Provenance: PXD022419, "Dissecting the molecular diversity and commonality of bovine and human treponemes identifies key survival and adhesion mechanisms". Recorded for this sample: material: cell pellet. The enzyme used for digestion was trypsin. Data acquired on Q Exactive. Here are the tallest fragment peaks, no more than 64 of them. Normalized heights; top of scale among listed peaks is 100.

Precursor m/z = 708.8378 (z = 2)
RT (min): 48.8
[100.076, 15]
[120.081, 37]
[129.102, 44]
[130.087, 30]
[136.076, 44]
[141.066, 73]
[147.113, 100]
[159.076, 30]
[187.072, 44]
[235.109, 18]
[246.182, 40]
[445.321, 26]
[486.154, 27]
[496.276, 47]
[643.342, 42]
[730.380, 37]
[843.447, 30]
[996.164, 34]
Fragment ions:
m/z 147.113: y1 +K
m/z 246.182: y2 +V
m/z 496.276: y4 +SY
m/z 643.342: y5 +F
m/z 730.380: y6 +S
m/z 843.447: y7 +I
m/z 187.072: b2 +AD
m/z 129.102: y1-H2O
m/z 130.087: y1-NH3
m/z 159.076: a2
m/z 235.109: internal-SF
m/z 120.081: immonium F
m/z 136.076: immonium Y
Match: ADNGTDISFSYVK
Confidence in the match: near certain, 99%
Calculated monoisotopic mass: 1415.6569 Da
Error: +2.9 ppm
Explained intensity: 76%
Backbone bonds with an ion: 7 of 12
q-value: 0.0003
Precursor neutral mass: 1415.661 Da
Stretches of unproven order: A1-D2, N3-D6, S10-Y11